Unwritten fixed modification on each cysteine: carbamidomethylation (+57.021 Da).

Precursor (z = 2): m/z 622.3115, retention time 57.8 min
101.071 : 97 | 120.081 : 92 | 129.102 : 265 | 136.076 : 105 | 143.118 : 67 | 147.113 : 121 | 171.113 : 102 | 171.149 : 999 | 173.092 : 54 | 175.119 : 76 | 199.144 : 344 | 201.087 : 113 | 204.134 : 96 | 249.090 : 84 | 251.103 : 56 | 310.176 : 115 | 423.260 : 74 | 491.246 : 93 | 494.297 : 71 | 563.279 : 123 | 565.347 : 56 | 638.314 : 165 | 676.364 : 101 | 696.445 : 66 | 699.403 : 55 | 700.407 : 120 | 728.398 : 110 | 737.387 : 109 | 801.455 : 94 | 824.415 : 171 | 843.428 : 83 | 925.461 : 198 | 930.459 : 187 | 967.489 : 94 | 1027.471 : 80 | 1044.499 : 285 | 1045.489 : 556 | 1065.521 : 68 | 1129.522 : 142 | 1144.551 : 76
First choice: VVN(+0.98)SDYAAIYK
Confidence: 99%
Calculated mass: 1242.6132 Da; Precursor mass error: -3.8 ppm; Backbone bonds with an ion: 9 of 10; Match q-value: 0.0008; Order taken from the database: Y6-A7
Fragment matches:
- 129.102: y1-H2O+
- 136.076: immonium Y
- 147.113: y1+
- 171.149: a2+
- 199.144: b2+
- 310.176: y2+
- 423.260: y3+
- 494.297: y4+
- 728.398: y6+
- 843.428: y7+
- 930.459: y8+
- 1027.471: y9-H2O+
- 1045.489: y9+
- 1144.551: y10+

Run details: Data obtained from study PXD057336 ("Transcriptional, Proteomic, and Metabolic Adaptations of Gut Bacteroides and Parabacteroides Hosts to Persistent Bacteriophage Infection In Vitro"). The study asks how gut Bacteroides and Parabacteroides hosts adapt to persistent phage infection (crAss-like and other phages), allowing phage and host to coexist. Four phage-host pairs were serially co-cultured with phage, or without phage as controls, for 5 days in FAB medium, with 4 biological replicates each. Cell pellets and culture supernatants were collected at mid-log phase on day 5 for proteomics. Enzymatic digestion was performed using trypsin. MS/MS on Orbitrap Exploris 480, fragmentation by HCD.